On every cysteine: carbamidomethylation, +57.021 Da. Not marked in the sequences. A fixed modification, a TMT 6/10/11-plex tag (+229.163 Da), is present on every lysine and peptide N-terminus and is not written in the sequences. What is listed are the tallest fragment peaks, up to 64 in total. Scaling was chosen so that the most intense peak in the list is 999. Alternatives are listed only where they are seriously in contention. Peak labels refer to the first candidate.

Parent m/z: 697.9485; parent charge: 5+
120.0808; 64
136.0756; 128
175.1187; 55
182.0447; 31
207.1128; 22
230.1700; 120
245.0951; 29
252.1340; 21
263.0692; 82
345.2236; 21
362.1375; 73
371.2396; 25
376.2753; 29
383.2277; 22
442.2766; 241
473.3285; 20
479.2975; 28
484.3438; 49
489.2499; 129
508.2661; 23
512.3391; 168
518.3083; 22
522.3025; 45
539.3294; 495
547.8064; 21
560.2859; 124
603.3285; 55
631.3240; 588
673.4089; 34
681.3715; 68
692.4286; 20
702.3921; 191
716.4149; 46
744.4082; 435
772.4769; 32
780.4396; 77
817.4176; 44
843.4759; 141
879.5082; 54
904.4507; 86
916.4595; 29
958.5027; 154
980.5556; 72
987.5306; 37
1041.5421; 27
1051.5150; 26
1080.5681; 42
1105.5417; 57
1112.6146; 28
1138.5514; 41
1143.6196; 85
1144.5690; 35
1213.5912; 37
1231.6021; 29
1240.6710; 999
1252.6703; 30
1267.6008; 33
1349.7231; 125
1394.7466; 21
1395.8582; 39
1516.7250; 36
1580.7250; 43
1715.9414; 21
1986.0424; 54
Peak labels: 120.0808 [Imm-F], 136.0756 [Imm-Y], 175.1187 [y1], 230.1700 [tag ion], 245.0951 [PM[+15.9949] internal], 263.0692 [DM[+15.9949] internal], 345.2236 [y3], 362.1375 [VDM[+15.9949] internal], 442.2766 [y4], 489.2499 [b3], 512.3391 [PGK internal], 522.3025 [y5-NH3], 539.3294 [y5], 560.2859 [b4], 603.3285 [a5], 631.3240 [b5], 702.3921 [y6], 716.4149 [a6], 744.4082 [b6], 817.4176 [y7], 843.4759 [b7], 904.4507 [y8], 916.4595 [PGKPM[+15.9949]C internal], 958.5027 [b8], 1041.5421 [b9-CH4SO], 1051.5150 [y9], 1105.5417 [b9], 1138.5514 [y10], 1267.6008 [y11], 1715.9414 [b13]
Possible peptides:
1. SGDAAIVDM[+15.9949]VPGKPM[+15.9949]CVESFSDYPPLGR, 99%
Molecular formula: C146[13C]8H243N35[15N]2O48S3
Precursor error: -0.6 ppm
Intensity explained: 62%
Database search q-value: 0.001
Stretches of unproven order: S1-D3, V10-K13, P14-V17, L26-G27

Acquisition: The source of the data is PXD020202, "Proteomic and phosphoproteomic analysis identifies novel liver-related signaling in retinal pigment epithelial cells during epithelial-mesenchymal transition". Sample species: Homo sapiens. Experimental condition: strain: hiPSC-derived retinal pigment epithelium (from IMR-90 fibroblast iPSCs); material: cells. Proteins were proteolysed with trypsin. Run on Q Exactive. Fragments with a clear isotope pattern were recalculated as singly charged ions.